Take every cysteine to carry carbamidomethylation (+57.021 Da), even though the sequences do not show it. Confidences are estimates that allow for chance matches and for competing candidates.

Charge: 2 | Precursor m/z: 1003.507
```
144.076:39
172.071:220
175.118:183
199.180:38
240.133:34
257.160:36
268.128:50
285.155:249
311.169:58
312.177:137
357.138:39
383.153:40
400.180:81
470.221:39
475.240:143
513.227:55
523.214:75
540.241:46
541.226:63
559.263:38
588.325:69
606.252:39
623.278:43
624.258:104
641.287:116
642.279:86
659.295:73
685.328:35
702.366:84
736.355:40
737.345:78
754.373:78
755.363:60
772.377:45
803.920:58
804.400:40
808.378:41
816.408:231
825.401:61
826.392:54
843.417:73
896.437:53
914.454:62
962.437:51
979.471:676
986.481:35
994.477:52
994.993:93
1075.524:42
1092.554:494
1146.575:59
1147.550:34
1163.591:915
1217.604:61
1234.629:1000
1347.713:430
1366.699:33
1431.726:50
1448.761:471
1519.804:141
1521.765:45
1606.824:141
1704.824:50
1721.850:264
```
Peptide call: NGIDSATLAAIYNNLYHR (99%)
Backbone bonds with an ion: 16 of 17; From protein: L-lysine N6-monooxygenase MbtG (BATR1942_02540, A0ABM5LUN7); Location: 264-281; Order taken from the database: N1-G2
Peak labels:
  175.118 y(1)
  312.177 y(2)
  475.240 y(3)
  588.325 y(4)
  702.366 y(5)
  816.408 y(6)
  979.471 y(7)
  1092.554 y(8)
  1163.591 y(9)
  1234.629 y(10)
  1347.713 y(11)
  1448.761 y(12)
  1519.804 y(13)
  1606.824 y(14)
  803.920 y(14) 2+
  1721.850 y(15)
  172.071 b(2)
  285.155 b(3)
  400.180 b(4)
  659.295 b(7)
  772.377 b(8)
  843.417 b(9)
  914.454 b(10)
  962.437 y(7)-NH3
  1075.524 y(8)-NH3
  1146.575 y(9)-NH3
  1217.604 y(10)-NH3
  1431.726 y(12)-NH3
  1704.824 y(15)-NH3
  268.128 b(3)-NH3
  383.153 b(4)-NH3
  540.241 b(6)-H2O
  541.226 b(6)-NH3
  641.287 b(7)-H2O
  754.373 b(8)-H2O
  825.401 b(9)-H2O
  826.392 b(9)-NH3
  896.437 b(10)-H2O
  144.076 a(2)
  257.160 a(3)
  994.993 precursor-NH3 2+

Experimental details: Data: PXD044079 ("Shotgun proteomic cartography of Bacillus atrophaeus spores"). The sample derives from Bacillus atrophaeus ATCC 9372. Shotgun proteomics was used to catalogue the proteome of Bacillus atrophaeus spores, a biological indicator used to test decontamination procedures. Four spore protein samples were analysed. The peptides result from digestion with trypsin. Which instrument? Q Exactive HF.